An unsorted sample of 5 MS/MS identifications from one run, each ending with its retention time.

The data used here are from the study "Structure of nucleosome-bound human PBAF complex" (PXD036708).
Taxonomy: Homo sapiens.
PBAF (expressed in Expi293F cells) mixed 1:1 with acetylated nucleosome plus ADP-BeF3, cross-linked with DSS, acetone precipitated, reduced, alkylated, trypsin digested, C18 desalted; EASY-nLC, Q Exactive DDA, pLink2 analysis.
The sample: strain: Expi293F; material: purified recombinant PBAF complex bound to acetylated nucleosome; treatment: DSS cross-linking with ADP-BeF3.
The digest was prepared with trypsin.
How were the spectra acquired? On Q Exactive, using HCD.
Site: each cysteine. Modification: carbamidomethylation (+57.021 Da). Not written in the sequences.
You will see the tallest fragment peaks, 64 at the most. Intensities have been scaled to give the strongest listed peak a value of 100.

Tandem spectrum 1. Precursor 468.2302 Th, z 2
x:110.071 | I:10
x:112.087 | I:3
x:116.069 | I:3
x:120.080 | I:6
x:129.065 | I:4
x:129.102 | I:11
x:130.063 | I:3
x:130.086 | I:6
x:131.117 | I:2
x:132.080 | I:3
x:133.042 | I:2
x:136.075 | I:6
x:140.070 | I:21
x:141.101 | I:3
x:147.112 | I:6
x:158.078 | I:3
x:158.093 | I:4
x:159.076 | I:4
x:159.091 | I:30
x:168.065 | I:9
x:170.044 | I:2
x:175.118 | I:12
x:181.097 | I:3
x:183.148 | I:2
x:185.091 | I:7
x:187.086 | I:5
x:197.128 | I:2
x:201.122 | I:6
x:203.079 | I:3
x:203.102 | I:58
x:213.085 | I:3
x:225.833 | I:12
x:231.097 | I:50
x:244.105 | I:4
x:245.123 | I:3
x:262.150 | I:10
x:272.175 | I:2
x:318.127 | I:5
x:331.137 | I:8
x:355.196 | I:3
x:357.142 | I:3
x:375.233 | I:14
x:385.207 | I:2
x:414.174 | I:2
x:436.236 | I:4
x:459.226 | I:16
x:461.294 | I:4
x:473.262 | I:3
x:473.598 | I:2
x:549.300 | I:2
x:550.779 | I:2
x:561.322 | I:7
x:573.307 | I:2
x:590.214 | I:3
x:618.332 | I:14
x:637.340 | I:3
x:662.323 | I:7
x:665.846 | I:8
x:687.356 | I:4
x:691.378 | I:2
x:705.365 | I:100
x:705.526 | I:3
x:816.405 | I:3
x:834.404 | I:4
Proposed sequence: TESGWISR
Posterior probability: 0.99
Explained peaks:
Imm-R-NH3	112.087
y1-NH3	158.093
Imm-W	159.091
y1	175.118
internal IS	201.122
a2	203.102
b2-H2O	213.085
b2	231.097
internal GW	244.105
y2-NH3	245.123
y2	262.150
b3	318.127
internal SGW	331.137
b4-H2O	357.142
y3	375.233
precursor-H2O++	459.226
y5	618.332
y6-H2O	687.356
y6	705.365
y7	834.404
Elution time: 96.2 minutes

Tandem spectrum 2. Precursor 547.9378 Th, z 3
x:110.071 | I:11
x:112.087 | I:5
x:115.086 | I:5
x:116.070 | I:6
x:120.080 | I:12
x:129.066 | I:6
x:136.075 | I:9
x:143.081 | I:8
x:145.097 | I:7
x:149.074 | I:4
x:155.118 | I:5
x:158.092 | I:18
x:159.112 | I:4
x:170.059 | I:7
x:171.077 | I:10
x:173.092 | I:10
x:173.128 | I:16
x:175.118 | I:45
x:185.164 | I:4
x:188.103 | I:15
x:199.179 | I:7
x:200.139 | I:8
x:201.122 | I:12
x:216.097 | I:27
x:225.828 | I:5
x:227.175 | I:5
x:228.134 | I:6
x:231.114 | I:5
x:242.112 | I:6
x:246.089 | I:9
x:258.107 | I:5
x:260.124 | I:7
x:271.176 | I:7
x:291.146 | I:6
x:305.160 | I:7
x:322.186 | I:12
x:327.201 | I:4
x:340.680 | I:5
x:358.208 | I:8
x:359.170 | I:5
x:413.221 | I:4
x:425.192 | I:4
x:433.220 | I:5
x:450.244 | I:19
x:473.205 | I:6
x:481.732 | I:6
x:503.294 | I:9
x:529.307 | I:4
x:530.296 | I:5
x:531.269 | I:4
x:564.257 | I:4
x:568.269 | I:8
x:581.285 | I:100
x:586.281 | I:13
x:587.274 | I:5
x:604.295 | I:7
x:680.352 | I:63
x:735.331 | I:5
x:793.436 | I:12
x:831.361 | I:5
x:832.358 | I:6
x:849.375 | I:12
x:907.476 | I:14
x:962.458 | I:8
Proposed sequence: NTTSSLMNLVMQFR
Posterior probability: 0.99
Explained peaks:
Imm-R-NH3	112.087
Imm-F	120.080
y1-NH3	158.092
internal SL-CO	173.128
y1	175.118
a2	188.103
internal NL-CO	200.139
internal SL	201.122
b2	216.097
internal NL	228.134
internal VM	231.114
internal MN	246.089
y4++	291.146
y2-NH3	305.160
y2	322.186
internal NLV	327.201
y5++	340.680
y3-NH3	433.220
y3	450.244
y4-NH3	564.257
y4	581.285
b6-H2O	586.281
b6	604.295
y5	680.352
b7	735.331
y6	793.436
b8-H2O	831.361
b8	849.375
y7	907.476
b9	962.458
Elution time: 101.7 minutes

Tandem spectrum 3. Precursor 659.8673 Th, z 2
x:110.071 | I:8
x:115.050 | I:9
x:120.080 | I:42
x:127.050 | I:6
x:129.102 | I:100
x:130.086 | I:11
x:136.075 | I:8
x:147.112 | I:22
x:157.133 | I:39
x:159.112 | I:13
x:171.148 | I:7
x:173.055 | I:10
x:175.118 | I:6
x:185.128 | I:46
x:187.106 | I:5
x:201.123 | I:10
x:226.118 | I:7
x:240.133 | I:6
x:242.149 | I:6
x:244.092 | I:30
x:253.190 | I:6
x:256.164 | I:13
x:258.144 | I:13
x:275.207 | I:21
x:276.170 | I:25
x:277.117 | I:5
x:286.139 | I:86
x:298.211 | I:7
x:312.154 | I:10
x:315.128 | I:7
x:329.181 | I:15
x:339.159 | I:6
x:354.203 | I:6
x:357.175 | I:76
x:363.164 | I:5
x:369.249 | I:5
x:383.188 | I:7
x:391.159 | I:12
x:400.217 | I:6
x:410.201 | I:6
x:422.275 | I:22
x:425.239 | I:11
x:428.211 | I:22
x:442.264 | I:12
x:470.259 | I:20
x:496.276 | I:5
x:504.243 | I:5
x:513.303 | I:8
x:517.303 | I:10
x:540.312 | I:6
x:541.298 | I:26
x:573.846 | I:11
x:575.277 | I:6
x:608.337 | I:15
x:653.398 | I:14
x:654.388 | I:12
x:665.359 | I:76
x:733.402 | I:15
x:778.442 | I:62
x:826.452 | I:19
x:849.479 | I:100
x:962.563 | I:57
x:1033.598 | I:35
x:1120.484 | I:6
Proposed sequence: GDIALAIGGEFKK
Posterior probability: 0.99
Explained peaks:
internal GG	115.050
Imm-F	120.080
y1-H2O	129.102
y1-NH3	130.086
y1	147.112
internal IA-CO	157.133
b2	173.055
internal IA	185.128
internal AIG	242.149
internal GGE	244.092
internal ALA	256.164
a3	258.144
y2	275.207
internal FK	276.170
internal EF	277.117
b3	286.139
internal IAL	298.211
a4	329.181
b4	357.175
internal IALA	369.249
internal GGEF	391.159
y3	422.275
y8++	425.239
a5	442.264
b5	470.259
a6	513.303
y10++	517.303
b6	541.298
y11++	573.846
y5	608.337
y6	665.359
y7	778.442
y8	849.479
y9	962.563
y10	1033.598
Elution time: 110.3 minutes

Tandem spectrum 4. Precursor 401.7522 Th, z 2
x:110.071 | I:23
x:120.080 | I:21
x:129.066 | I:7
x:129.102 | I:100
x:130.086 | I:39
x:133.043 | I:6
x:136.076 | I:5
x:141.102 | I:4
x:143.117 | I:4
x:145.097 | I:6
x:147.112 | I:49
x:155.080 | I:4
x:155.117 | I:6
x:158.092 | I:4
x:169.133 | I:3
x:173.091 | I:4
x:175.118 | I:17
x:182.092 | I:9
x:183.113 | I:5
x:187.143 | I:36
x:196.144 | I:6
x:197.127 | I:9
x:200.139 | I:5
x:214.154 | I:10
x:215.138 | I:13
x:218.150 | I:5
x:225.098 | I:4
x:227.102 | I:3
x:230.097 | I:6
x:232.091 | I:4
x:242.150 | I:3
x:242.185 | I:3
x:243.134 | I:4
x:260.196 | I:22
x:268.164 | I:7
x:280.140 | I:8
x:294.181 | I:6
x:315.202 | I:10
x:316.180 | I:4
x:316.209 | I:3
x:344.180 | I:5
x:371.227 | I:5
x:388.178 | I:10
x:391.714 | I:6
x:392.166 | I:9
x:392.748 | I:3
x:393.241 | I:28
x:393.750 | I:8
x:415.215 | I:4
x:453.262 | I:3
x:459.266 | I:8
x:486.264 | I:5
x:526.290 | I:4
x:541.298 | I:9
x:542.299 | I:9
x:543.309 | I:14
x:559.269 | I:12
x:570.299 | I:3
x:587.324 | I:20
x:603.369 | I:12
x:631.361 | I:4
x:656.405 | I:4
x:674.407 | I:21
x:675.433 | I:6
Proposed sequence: KATIELK
Posterior probability: 0.95
Explained peaks:
y1-H2O	129.102
y1-NH3	130.086
y1	147.112
b2-NH3	183.113
b2	200.139
y2-H2O	242.185
y2	260.196
internal TIE	344.180
y3-H2O	371.227
precursor-H2O++	392.748
precursor-NH3++	393.241
internal ATIE	415.215
b5-NH3	526.290
b5	543.309
y5	603.369
y6	674.407
Elution time: 14.8 minutes

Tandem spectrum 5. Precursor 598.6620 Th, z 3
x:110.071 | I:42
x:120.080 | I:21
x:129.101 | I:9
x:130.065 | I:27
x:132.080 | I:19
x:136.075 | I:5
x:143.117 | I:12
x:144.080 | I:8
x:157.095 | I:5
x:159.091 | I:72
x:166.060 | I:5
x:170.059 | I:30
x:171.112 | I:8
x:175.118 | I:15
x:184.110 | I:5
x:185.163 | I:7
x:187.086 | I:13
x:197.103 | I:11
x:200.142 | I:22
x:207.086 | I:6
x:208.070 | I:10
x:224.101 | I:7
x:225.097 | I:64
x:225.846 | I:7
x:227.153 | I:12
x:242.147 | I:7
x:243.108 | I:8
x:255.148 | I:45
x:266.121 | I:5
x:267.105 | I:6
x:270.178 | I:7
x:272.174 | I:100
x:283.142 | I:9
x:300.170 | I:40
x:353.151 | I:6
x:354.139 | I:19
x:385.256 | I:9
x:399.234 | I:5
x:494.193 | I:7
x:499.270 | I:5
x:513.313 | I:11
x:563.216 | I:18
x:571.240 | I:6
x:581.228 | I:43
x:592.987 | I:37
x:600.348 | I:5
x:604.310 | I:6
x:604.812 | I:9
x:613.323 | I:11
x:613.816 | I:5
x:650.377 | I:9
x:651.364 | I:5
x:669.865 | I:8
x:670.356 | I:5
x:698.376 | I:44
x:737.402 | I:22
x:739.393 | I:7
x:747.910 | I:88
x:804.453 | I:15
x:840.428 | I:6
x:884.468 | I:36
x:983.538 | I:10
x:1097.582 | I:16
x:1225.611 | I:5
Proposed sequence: WLVGLQNVFSHQLPR
Posterior probability: 0.99
Explained peaks:
Imm-H	110.071
Imm-F	120.080
internal VG-CO	129.101
internal GL-CO	143.117
internal VG	157.095
Imm-W	159.091
internal GL	171.112
y1	175.118
internal SH-CO	197.103
internal SH-H2O	207.086
internal SH	225.097
internal LQ	242.147
internal QN	243.108
y2-NH3	255.148
internal HQ	266.121
internal LVG	270.178
y2	272.174
b2	300.170
y3	385.256
b3	399.234
y4	513.313
precursor-NH3+++	592.987
y10-NH3++	604.812
y10++	613.323
y5	650.377
y11++	669.865
y12++	698.376
y6	737.402
y13-NH3++	739.393
y13++	747.910
y14++	804.453
y7	884.468
y8	983.538
y9	1097.582
Elution time: 82.1 minutes